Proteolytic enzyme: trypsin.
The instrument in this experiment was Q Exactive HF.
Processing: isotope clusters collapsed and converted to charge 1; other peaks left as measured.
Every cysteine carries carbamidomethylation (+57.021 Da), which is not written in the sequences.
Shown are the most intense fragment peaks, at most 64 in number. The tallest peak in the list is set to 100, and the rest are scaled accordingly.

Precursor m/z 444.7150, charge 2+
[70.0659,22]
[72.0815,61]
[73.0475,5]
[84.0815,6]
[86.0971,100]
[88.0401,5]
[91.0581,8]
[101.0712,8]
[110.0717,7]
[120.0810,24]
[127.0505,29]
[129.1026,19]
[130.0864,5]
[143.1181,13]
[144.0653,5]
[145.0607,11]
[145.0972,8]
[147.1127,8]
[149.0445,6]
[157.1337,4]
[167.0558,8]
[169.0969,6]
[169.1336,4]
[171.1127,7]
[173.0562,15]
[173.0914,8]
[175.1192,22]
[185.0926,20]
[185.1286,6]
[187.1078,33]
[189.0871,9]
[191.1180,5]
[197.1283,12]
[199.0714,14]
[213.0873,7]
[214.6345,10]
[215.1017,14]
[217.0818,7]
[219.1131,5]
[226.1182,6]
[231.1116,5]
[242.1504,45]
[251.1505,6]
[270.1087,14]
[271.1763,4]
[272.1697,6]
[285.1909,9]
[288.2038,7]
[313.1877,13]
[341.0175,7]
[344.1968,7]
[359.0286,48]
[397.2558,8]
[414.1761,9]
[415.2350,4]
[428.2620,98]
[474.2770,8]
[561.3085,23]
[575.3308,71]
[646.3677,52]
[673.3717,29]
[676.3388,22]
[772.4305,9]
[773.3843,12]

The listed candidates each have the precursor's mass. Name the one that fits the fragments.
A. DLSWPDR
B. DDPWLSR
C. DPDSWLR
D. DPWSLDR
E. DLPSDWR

Final answer: C, DPDSWLR. Totals of matched b and y ions: 2 for A, 3 for B, 7 for C, 4 for D and 2 for E.

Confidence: 99%
Assignments: 70.0659 = imm(P); 86.0971 = imm(L/I); 88.0401 = a1; 175.1192 = y1; 185.0926 = a2; 213.0873 = b2; 271.1763 = y2-NH3; 288.2038 = y2; 474.2770 = y3; 561.3085 = y4; 676.3388 = y5; 773.3843 = y6